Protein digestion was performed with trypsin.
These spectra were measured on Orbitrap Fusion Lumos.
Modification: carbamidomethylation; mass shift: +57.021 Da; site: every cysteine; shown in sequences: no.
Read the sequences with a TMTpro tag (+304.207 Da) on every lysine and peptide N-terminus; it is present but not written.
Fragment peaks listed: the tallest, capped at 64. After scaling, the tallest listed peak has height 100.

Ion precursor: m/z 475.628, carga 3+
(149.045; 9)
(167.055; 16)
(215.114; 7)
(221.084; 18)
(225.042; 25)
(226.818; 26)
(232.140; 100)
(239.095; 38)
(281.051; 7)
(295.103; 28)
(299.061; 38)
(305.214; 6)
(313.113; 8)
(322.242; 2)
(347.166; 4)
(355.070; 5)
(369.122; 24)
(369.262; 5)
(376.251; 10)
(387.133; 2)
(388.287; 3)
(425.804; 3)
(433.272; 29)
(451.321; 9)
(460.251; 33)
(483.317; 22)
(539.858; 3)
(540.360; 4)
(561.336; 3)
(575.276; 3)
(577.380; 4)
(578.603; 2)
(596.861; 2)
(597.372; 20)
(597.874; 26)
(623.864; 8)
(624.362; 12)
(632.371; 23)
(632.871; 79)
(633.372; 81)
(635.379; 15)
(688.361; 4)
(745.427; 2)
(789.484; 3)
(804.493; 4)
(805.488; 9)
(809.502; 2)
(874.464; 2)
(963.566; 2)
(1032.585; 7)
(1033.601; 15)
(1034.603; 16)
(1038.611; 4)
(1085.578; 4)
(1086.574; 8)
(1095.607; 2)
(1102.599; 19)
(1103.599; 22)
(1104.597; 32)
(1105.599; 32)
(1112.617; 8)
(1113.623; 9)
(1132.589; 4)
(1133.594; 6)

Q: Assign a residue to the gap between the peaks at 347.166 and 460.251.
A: Between the peaks lies a gap of 113.085, matching leucine or isoleucine (L/I), for which the residue mass is 113.084.

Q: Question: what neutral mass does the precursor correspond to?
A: Neutral mass = 3 × (m/z − 1.00728) = 1423.862 Da.

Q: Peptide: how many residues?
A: 7 residues in total.

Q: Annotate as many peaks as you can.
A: y2 +GR at 232.14; y3 +N(+0.98) at 347.17; y4 +L at 460.25; y5 +D at 575.28; y6 +L at 688.36; b1++ +K at 369.26; b2++ +L at 425.80; b3++ +D at 483.32; b4++ +L at 539.86; b5++ +N(+0.98) at 597.37; y2-NH3 at 215.11; tag ion at 305.21; b5++ isotope at 597.87

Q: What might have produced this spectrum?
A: KLDLN(+0.98)GR
Confidence: confident, 99%